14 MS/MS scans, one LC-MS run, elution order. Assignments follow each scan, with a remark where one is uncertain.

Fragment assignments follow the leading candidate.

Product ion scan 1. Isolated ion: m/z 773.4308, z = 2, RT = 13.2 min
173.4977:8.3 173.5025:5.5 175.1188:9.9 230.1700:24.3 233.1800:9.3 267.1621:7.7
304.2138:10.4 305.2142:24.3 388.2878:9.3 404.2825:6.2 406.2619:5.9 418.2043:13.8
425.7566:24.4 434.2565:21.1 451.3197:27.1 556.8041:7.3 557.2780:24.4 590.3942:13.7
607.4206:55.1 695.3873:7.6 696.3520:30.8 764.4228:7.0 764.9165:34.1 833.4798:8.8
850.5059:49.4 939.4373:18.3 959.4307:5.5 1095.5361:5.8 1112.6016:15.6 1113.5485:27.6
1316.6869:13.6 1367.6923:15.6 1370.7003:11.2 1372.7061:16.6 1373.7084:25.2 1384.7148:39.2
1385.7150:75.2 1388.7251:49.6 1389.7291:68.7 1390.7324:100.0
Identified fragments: 451.3197 y1, 607.4206 y2, 850.5059 y4, 425.7566 y4 2+, 1112.6016 y6, 556.8041 y6 2+, 434.2565 b1, 696.3520 b3, 939.4373 b5, 1095.5361 b6, 590.3942 y2-NH3, 833.4798 y4-NH3, 406.2619 a1, 764.4228 p-H2O 2+, 764.9165 p-NH3 2+, 305.2142 tag ion
Sequence: (tmtpro)-EFDQDRK(tmtpro)
Est. probability: 95%
Other candidates: none close
Formula: C55[13C]14H110N14[15N]4O21; Explained intensity: 37%; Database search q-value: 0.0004

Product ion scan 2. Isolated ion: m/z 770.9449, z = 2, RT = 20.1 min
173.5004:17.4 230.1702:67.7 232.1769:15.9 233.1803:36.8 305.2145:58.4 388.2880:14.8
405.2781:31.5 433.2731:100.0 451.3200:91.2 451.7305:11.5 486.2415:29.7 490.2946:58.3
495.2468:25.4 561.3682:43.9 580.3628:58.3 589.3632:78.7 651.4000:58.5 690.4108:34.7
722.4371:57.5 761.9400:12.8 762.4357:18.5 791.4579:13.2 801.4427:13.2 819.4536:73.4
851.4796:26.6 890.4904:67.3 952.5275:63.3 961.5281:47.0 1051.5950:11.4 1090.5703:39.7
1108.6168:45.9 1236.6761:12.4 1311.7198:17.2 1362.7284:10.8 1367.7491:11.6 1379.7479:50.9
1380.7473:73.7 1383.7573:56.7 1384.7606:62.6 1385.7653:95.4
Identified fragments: 451.3200 y1, 580.3628 y2, 651.4000 y3, 722.4371 y4, 851.4796 y5, 952.5275 y6, 1051.5950 y7, 1108.6168 y8, 433.2731 b1, 490.2946 b2, 589.3632 b3, 690.4108 b4, 819.4536 b5, 890.4904 b6, 961.5281 b7, 1090.5703 b8, 801.4427 b5-H2O, 405.2781 a1, 561.3682 a3, 791.4579 a5, 761.9400 p-H2O 2+, 762.4357 p-NH3 2+, 305.2145 tag ion
Sequence: (tmtpro)-QGVTEAAEK(tmtpro)
Est. probability: 99%
Other candidates: none close
Formula: C54[13C]14H115N13[15N]4O22; Explained intensity: 64%; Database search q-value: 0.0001

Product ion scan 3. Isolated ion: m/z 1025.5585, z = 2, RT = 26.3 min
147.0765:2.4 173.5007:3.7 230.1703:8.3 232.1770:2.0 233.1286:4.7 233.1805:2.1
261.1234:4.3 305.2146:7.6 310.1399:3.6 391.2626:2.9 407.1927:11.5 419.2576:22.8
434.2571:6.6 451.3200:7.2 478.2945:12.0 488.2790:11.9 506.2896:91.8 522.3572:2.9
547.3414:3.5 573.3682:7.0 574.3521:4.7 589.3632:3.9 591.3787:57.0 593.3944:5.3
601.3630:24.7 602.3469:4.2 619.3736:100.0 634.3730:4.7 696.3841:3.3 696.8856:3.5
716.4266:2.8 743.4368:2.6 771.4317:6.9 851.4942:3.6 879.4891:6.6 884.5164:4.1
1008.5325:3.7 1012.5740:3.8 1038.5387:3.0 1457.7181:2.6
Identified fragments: 451.3200 y1, 522.3572 y2, 593.3944 y3, 1038.5387 y7, 434.2571 b1, 547.3414 b2, 634.3730 b3, 771.4317 b4, 884.5164 b5, 1012.5740 b6, 1457.7181 b10, 743.4368 a4, 305.2146 tag ion
Sequence: (tmtpro)-ELSHLQSENDAAK(tmtpro)
Est. probability: 90%
Other candidates: none close
Formula: C75[13C]14H146N20[15N]4O30; Explained intensity: 13%; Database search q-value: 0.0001

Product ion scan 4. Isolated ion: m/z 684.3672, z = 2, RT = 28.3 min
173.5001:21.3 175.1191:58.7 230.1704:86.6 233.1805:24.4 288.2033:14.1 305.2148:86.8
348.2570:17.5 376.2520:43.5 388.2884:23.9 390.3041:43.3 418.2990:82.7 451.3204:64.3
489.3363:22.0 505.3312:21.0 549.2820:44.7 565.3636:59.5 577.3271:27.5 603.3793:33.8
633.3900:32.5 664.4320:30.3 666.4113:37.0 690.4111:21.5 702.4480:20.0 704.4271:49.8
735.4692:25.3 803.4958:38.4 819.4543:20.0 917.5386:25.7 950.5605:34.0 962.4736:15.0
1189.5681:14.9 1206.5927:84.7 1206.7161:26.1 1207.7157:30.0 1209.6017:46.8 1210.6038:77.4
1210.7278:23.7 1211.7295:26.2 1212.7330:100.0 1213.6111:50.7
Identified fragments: 175.1191 y1, 288.2033 y2, 549.2820 y4, 962.4736 y8, 577.3271 b3, 690.4111 b4, 819.4543 b5, 305.2148 tag ion
Sequence: (tmtpro)-TGNLETC(cam)LR
Est. probability: 90%
Other candidates: none close
Formula: C50[13C]7H99N15[15N]2O19S; Explained intensity: 18%; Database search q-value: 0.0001

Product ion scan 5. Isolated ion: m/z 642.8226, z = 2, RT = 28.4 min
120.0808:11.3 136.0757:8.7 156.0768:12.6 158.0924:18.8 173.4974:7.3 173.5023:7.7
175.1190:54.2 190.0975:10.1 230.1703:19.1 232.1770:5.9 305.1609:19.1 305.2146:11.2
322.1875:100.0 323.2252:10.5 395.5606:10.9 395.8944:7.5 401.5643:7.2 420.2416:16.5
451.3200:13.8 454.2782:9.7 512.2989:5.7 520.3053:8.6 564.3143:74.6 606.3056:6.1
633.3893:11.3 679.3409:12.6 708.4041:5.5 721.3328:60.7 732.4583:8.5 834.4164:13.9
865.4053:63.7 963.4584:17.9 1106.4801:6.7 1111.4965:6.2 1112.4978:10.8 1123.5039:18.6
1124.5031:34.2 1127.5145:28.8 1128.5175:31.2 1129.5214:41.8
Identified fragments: 175.1190 y1, 322.1875 y2, 564.3143 y4, 679.3409 y5, 865.4053 y7, 420.2416 b1, 606.3056 b3, 721.3328 b4, 834.4164 b5, 963.4584 b6, 158.0924 y1-NH3, 305.1609 y2-NH3, 120.0808 imm F, 305.2146 tag ion
Sequence: (tmtpro)-DGEDIEFR
Est. probability: 99%
Other candidates: none close
Formula: C49[13C]7H86N12[15N]2O20; Explained intensity: 58%; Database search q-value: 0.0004

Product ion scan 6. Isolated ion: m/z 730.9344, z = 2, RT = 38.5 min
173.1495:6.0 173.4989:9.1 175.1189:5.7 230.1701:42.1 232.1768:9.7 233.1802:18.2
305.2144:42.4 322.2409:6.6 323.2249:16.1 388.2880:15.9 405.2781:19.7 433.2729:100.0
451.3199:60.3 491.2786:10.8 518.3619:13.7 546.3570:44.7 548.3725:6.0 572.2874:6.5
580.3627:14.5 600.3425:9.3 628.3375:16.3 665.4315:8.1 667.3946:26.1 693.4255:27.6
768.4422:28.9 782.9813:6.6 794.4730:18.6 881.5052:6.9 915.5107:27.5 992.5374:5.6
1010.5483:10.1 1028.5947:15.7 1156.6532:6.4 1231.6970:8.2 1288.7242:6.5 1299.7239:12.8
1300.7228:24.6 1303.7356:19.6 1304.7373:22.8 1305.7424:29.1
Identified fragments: 451.3199 y1, 580.3627 y2, 667.3946 y3, 768.4422 y4, 915.5107 y5, 1028.5947 y6, 433.2729 b1, 546.3570 b2, 693.4255 b3, 794.4730 b4, 881.5052 b5, 1010.5483 b6, 992.5374 b6-H2O, 405.2781 a1, 518.3619 a2, 665.4315 a3, 305.2144 tag ion
Sequence: (tmtpro)-QIFTSEK(tmtpro)
Est. probability: 99%
Other candidates: none close
Formula: C54[13C]14H111N11[15N]4O19; Explained intensity: 60%; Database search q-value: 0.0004

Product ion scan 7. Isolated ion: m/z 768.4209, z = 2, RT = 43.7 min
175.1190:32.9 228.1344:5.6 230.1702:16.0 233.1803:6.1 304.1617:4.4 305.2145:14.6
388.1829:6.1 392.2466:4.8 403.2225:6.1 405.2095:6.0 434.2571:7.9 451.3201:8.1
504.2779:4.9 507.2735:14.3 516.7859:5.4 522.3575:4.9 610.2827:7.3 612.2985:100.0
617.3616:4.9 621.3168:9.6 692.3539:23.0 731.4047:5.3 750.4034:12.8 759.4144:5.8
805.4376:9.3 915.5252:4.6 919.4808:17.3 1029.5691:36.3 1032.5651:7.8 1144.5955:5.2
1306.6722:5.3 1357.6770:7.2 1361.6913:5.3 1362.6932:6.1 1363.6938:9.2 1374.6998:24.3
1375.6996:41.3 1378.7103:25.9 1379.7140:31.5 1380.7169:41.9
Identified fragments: 175.1190 y1, 304.1617 y2, 405.2095 y3, 504.2779 y4, 617.3616 y5, 731.4047 y6, 915.5252 y8, 1029.5691 y9, 1144.5955 y10, 392.2466 b1, 507.2735 b2, 621.3168 b3, 692.3539 b4, 805.4376 b5, 919.4808 b6, 1032.5651 b7, 388.1829 y3-NH3, 759.4144 p-H2O 2+, 305.2145 tag ion
Sequence: (tmtpro)-SDNALNLVTER
Est. probability: 99%
Other candidates: none close
Formula: C58[13C]7H111N17[15N]2O23; Explained intensity: 36%; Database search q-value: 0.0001

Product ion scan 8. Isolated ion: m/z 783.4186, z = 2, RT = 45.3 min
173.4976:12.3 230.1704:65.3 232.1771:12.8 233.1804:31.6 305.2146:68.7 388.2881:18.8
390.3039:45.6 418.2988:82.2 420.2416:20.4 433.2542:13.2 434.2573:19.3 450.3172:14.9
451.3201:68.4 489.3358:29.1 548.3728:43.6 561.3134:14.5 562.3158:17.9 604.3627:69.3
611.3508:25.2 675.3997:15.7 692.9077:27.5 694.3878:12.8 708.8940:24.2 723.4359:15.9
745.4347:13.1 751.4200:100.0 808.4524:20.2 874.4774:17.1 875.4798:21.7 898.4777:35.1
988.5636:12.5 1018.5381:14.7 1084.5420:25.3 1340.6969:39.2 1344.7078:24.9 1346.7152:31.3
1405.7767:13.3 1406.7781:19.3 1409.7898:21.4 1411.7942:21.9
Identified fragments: 451.3201 y1, 611.3508 y2, 418.2988 b1, 489.3358 b2, 604.3627 b3, 808.4524 b5, 694.3878 y3-CH4SO, 898.4777 y5-CH4SO, 1084.5420 y7-CH4SO, 390.3039 a1, 751.4200 p-CH4SO 2+, 305.2146 tag ion
Sequence: (tmtpro)-IADFGM(ox)C(cam)K(tmtpro)
Est. probability: 50%
Other candidates: (tmtpro)-LADFGM(ox)C(cam)K(tmtpro) - 50%
Mass alone cannot separate the I and L versions.

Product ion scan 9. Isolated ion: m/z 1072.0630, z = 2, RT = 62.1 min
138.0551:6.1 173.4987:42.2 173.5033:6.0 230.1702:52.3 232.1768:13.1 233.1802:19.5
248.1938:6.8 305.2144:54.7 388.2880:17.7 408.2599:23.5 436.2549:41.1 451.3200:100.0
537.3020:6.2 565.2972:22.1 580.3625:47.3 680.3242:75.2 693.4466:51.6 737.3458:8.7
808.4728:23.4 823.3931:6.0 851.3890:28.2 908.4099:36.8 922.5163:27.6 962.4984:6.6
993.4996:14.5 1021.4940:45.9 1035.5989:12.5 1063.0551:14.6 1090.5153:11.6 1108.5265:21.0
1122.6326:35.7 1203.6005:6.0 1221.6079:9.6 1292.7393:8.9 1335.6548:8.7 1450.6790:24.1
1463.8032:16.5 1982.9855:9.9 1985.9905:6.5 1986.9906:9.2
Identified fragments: 451.3200 y1, 580.3625 y2, 693.4466 y3, 808.4728 y4, 922.5163 y5, 1035.5989 y6, 1122.6326 y7, 1292.7393 y9, 1463.8032 y11, 436.2549 b1, 565.2972 b2, 680.3242 b3, 737.3458 b4, 851.3890 b5, 908.4099 b6, 1021.4940 b7, 1108.5265 b8, 1221.6079 b9, 1335.6548 b10, 1450.6790 b11, 1090.5153 b8-H2O, 1203.6005 b9-H2O, 408.2599 a1, 537.3020 a2, 823.3931 a5, 993.4996 a7, 1063.0551 p-H2O 2+, 305.2144 tag ion
Sequence: (tmtpro)-MEDGNGISLNDIEK(tmtpro)
Est. probability: 99%
Other candidates: none close
Formula: C78[13C]14H153N19[15N]4O32S; Explained intensity: 80%; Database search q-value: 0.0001

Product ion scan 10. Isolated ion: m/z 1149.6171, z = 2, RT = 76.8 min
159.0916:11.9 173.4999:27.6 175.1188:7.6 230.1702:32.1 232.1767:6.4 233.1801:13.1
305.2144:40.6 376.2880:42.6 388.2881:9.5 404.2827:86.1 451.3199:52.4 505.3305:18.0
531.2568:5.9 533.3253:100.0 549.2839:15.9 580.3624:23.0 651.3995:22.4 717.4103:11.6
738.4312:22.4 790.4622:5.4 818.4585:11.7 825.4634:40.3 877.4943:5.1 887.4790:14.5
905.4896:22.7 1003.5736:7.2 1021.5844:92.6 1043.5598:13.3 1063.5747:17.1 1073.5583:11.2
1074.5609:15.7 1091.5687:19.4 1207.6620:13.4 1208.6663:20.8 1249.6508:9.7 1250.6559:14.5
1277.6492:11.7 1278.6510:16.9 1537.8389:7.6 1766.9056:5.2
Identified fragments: 451.3199 y1, 580.3624 y2, 651.3995 y3, 738.4312 y4, 825.4634 y5, 1021.5844 y7, 1207.6620 y8, 404.2827 b1, 533.3253 b2, 717.4103 b4, 818.4585 b5, 905.4896 b6, 1091.5687 b7, 1277.6492 b8, 1003.5736 y7-H2O, 887.4790 b6-H2O, 1073.5583 b7-H2O, 376.2880 a1, 505.3305 a2, 790.4622 a5, 877.4943 a6, 1063.5747 a7, 1249.6508 a8, 159.0916 imm W, 305.2144 tag ion, 1250.6559 a8 isotope, 1278.6510 b8 isotope
Sequence: (tmtpro)-VEPSTSWWPVSSAEK(tmtpro)
Est. probability: 99%
Other candidates: none close
Formula: C93[13C]14H162N20[15N]4O31; Explained intensity: 80%; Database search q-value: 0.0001

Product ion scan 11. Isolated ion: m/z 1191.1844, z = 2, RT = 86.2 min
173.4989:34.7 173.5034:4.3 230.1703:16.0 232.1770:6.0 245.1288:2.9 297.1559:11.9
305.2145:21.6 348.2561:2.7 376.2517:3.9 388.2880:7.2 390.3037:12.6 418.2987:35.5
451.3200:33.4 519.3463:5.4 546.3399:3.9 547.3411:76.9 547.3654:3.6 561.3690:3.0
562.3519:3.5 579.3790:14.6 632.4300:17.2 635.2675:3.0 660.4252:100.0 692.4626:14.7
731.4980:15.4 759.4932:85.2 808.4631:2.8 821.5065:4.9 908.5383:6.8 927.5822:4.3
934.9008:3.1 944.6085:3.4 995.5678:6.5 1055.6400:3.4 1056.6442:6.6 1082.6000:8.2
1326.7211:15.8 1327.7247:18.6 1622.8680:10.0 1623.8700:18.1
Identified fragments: 451.3200 y1, 579.3790 y2, 692.4626 y3, 821.5065 y4, 908.5383 y5, 995.5678 y6, 1082.6000 y7, 1326.7211 y9, 1622.8680 y12, 418.2987 b1, 547.3411 b2, 660.4252 b3, 759.4932 b4, 927.5822 b6, 1055.6400 b7, 561.3690 y2-H2O, 562.3519 y2-NH3, 390.3037 a1, 519.3463 a2, 632.4300 a3, 731.4980 a4, 245.1288 internal PF, 297.1559 internal PAQ, 635.2675 internal PFSSSE, 305.2145 tag ion, 1327.7247 y9 isotope, 1623.8700 y12 isotope
Sequence: (tmtpro)-LELVPAQPFSSSELQK(tmtpro)
Est. probability: 99%
Other candidates: none close
Formula: C96[13C]14H179N21[15N]4O32; Explained intensity: 85%; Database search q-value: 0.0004

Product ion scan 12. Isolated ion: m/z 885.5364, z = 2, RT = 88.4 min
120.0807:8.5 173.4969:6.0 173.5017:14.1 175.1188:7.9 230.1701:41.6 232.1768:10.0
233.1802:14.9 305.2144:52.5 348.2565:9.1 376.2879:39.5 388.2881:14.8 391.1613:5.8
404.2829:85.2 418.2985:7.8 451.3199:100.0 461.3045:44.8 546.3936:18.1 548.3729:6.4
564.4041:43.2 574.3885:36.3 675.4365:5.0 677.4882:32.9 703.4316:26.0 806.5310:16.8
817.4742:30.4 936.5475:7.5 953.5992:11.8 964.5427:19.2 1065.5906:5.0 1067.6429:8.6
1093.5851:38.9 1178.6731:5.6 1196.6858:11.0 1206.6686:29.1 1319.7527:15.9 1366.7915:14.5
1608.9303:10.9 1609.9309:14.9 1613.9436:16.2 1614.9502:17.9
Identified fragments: 451.3199 y1, 564.4041 y2, 677.4882 y3, 806.5310 y4, 953.5992 y5, 1067.6429 y6, 1196.6858 y7, 1366.7915 y9, 404.2829 b1, 461.3045 b2, 574.3885 b3, 703.4316 b4, 817.4742 b5, 964.5427 b6, 1093.5851 b7, 1206.6686 b8, 1319.7527 b9, 1178.6731 y7-H2O, 376.2879 a1, 546.3936 a3, 675.4365 a4, 936.5475 a6, 1065.5906 a7, 391.1613 internal ENF, 120.0807 imm F, 305.2144 tag ion
Sequence: (tmtpro)-VGIENFELLK(tmtpro)
Est. probability: 99%
Other candidates: none close
Formula: C70[13C]14H138N14[15N]4O22; Explained intensity: 79%; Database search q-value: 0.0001

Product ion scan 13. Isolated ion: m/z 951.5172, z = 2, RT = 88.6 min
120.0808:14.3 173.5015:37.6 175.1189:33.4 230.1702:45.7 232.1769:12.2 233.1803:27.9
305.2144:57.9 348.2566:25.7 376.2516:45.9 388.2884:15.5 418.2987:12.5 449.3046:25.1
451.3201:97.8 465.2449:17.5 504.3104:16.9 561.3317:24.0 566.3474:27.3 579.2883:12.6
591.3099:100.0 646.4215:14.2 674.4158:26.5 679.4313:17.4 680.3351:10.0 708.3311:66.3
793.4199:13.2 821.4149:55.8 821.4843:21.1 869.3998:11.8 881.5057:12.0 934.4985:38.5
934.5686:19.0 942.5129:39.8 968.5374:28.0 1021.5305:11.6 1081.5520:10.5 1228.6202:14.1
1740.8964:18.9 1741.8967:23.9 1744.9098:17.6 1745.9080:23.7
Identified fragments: 175.1189 y1, 591.3099 y5, 869.3998 y7, 1081.5520 y9, 1228.6202 y10, 376.2516 b1, 504.3104 b2, 561.3317 b3, 674.4158 b4, 821.4843 b5, 934.5686 b6, 348.2566 a1, 646.4215 a4, 942.5129 p-H2O 2+, 120.0808 imm F, 305.2144 tag ion
Sequence: (tmtpro)-AQGIFLVYDISSER
Est. probability: 99%
Other candidates: none close
Formula: C80[13C]7H137N19[15N]2O26; Explained intensity: 42%; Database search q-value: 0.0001

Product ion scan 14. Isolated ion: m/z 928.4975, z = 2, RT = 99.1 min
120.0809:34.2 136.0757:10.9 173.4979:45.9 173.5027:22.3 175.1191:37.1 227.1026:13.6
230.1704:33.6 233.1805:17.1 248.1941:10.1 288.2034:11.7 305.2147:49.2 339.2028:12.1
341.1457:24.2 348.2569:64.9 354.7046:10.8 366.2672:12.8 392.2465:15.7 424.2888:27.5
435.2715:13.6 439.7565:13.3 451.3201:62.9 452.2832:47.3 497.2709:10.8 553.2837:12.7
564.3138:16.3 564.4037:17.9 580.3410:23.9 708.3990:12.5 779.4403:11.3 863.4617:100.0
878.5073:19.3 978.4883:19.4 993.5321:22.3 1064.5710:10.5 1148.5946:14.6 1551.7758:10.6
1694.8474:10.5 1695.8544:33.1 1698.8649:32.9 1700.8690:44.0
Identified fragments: 175.1191 y1, 288.2034 y2, 435.2715 y3, 564.3138 y4, 863.4617 y7, 978.4883 y8, 1148.5946 y10, 452.2832 b1, 580.3410 b2, 708.3990 b3, 779.4403 b4, 878.5073 b5, 993.5321 b6, 1064.5710 b7, 1551.7758 b11-NH3, 424.2888 a1, 120.0809 imm F, 305.2147 tag ion
Sequence: (tmtpro)-FQQAVDAVEEFLR
Est. probability: 99%
Other candidates: none close
Formula: C78[13C]7H131N19[15N]2O25; Explained intensity: 47%; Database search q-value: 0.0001

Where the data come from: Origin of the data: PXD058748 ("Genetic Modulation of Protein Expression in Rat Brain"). The sample material stems from Rattus norvegicus. Peptides were produced with trypsin as the protease. Fragmentation by HCD; spectra measured on Orbitrap Fusion.